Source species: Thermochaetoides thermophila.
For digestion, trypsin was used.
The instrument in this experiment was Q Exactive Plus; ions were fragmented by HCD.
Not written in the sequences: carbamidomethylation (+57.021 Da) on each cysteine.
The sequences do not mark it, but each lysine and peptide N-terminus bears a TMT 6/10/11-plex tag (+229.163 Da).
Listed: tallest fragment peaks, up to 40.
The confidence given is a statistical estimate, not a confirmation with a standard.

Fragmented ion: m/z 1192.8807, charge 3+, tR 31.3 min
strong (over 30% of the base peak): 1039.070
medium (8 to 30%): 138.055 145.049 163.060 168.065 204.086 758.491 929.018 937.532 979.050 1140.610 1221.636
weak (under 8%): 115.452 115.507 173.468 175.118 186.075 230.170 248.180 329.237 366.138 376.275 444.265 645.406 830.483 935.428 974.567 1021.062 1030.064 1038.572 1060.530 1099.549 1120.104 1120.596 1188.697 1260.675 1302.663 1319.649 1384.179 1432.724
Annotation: oxonium HexNAc fragment = 138.055; oxonium HexNAc-2H2O = 168.065; y1 = 175.118; oxonium HexNAc-H2O = 186.075; oxonium HexNAc = 204.086; whole tag = 230.170; b1 = 329.237; oxonium HexHexNAc = 366.138; b2 = 444.265; y5 = 645.406; y6 = 758.491; Y0++ = 937.532; y8 = 974.567; Y1++ = 1039.070; b8-NH3 = 1099.549; Y2++ = 1140.610; y10 = 1188.697; Y3++ = 1221.636; Y4++ = 1302.663
Suggested sequence: VDN[Glycan:HexNAc2Hex8]QTLTDIPLFLR (fairly high)
Elemental formula: C146[13C]4H247N22[15N]O75 | Precursor mass error: -3.4 ppm | Matched intensity: 69% | Source protein: Probable alpha/beta-glucosidase agdC (CTHT_0050770, G0SD45) | Protein positions: 795-808 | Order taken from the database: N3-Q4, T5-L6, T7-D8, P10-L13